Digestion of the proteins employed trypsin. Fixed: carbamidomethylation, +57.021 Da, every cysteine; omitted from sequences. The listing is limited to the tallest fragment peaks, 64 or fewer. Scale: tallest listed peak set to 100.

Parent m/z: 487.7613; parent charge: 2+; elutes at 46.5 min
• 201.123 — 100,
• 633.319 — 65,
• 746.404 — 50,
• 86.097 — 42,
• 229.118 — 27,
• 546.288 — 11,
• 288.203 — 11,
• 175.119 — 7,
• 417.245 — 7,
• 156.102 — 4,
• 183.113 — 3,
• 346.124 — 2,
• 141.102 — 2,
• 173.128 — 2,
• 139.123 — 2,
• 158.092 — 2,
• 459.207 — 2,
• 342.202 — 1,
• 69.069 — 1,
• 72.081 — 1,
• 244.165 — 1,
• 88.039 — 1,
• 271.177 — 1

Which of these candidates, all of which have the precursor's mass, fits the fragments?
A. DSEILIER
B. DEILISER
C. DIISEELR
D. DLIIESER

C.

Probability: 99%
Fragment annotation: 175.12 y(1), 288.20 y(2), 417.25 y(3), 546.29 y(4), 633.32 y(5), 746.40 y(6), 229.12 b(2), 342.20 b(3), 158.09 y(1)-17, 271.18 y(2)-17, 88.04 a(1), 201.12 a(2), 346.12 int. SEE, 459.21 int. ISEE, 86.10 imm(L/I)